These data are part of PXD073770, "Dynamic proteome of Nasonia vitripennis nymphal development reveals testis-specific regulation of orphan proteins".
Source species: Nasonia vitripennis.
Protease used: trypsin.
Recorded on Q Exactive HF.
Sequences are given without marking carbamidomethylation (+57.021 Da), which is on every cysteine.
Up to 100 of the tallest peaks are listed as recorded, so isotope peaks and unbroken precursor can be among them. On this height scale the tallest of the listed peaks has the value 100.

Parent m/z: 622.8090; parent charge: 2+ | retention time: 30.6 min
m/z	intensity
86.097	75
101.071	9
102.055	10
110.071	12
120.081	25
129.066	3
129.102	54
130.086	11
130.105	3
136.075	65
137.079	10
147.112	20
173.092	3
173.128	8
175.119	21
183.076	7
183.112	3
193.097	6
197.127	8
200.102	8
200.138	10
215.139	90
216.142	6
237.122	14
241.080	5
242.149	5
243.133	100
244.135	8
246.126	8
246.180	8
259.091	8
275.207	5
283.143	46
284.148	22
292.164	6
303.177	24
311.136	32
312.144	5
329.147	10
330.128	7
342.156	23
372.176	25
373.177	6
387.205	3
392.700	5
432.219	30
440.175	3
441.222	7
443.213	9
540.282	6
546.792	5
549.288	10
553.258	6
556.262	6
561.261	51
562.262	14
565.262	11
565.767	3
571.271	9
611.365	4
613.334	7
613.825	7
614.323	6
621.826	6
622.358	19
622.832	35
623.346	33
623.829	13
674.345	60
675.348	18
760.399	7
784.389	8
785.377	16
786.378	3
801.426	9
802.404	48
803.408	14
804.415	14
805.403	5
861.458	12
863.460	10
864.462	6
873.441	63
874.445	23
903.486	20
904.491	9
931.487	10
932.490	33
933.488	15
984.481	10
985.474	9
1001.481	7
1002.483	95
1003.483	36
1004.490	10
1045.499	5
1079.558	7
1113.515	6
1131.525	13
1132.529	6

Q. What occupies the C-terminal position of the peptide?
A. Arginine (R).

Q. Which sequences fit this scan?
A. LEEAQLEEQR
Match confidence: near certain

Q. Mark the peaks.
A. 86.097 immonium L/I | 101.071 immonium Q | 102.055 immonium E | 175.119 y1 | 200.102 internal AQ | 215.139 a2 | 216.142 a2 iso1 | 241.080 internal EE-H2O | 242.149 internal QL | 243.133 b2 | 244.135 b2 iso1 | 259.091 internal EE | 303.177 y2 | 311.136 internal EAQ-H2O | 329.147 internal EAQ | 330.128 internal EEA | 372.176 b3 | 373.177 b3 iso1 | 392.700 y6-H2O^2 | 432.219 y3 | 443.213 b4 | 553.258 b5-H2O | 561.261 y4 | 562.262 y4 iso1 | 571.271 b5 | 674.345 y5 | 675.348 y5 iso1 | 784.389 y6-H2O | 785.377 y6-NH3 | 786.378 y6-NH3 iso1 | 802.404 y6 | 803.408 y6 iso1 | 873.441 y7 | 874.445 y7 iso1 | 984.481 y8-H2O | 1002.483 y8 | 1003.483 y8 iso1 | 1004.490 y8 iso2 | 1113.515 y9-H2O | 1131.525 y9 | 1132.529 y9 iso1

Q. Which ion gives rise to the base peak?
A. The m/z 243.133 peak is b2, meaning the first 2 residues (LE), charge 1+.

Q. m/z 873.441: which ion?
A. You are looking at y7 at m/z 873.441, which corresponds to the last 7 residues (AQLEEQR), charge 1+.

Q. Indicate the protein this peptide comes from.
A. Ubiquitin carboxyl-terminal hydrolase (A0A7M7IR85), residues 373 to 382 (not unique: other genes encoding it, 1).

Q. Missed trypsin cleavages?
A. None were missed.